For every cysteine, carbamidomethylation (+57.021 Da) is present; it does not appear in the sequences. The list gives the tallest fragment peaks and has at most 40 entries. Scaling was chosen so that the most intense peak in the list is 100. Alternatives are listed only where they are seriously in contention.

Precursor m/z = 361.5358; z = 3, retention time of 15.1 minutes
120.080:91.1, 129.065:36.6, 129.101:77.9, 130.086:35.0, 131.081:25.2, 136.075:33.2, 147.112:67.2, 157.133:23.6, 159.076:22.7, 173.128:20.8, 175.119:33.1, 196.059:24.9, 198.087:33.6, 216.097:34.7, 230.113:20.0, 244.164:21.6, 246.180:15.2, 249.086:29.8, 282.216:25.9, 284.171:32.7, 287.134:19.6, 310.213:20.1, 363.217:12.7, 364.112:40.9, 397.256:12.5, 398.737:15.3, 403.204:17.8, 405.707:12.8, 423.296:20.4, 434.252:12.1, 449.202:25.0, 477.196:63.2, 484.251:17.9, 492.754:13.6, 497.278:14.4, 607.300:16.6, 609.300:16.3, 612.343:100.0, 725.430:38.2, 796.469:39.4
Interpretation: AGSAAISQLHK (very high, 99%)
Mods: none | Theoretical neutral mass: 1081.5880 Da | Matched intensity: 53% | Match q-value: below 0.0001 | Observed mass: 1081.586 Da
Marked peaks: b2 at 129.065 | y1-18 at 129.101 | y1-17 at 130.086 | int(SA-28) at 131.081 | y1 at 147.112 | int(SA) at 159.076 | b3-18 at 198.087 | b3 at 216.097 | int(SAA) at 230.113 | y2 at 284.171 | b4 at 287.134 | y6^2+ at 363.217 | y3 at 397.256 | y7^2+ at 398.737 | y8^2+ at 434.252 | y10-18^2+ at 497.278 | y5 at 612.343 | y6 at 725.430 | y7 at 796.469

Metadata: The sample originates from Caenorhabditis elegans. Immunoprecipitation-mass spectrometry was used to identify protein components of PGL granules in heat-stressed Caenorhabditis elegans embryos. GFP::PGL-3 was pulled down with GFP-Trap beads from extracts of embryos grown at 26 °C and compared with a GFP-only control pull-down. Experimental condition: material: embryos; treatment: heat stress (26 °C); extract: GFP-Trap immunoprecipitation. Protease used: trypsin. Fragmentation was carried out by HCD, with Orbitrap Exploris 480 as the instrument.